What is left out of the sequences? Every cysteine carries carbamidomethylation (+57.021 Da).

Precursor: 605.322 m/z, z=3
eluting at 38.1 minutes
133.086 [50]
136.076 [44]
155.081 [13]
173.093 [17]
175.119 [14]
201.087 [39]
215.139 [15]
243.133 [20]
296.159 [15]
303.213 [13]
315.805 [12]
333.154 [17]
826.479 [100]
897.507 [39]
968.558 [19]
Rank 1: EALEAFNAAAPSPLEKR
Probability correct: 0.90
Alternative assignments: none
Calculated monoisotopic mass: 1812.9370 Da; Cleavages seen: 6 of 16; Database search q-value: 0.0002; Measured neutral mass: 1812.944 Da; Residues whose order the peaks leave open: E1-A2, L3-A8, P11-E15
Fragment assignments: 173.09 a2+, 175.12 y1+, 201.09 b2+, 215.14 internal-LE-CO, 243.13 internal-LE, 296.16 b3-H2O+, 303.21 y2+, 333.15 internal-AFN, 826.48 y7+, 897.51 y8+, 968.56 y9+

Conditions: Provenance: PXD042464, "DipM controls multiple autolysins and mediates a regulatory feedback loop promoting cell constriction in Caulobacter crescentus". Sample origin: Caulobacter vibrioides. The sample: strain: NA1000 derivative; material: cells; extract: anti-FLAG co-immunoprecipitation after formaldehyde crosslinking. Proteins were digested with trypsin. The peptide ions were fragmented by HCD; the mass spectrometer was Q Exactive Plus.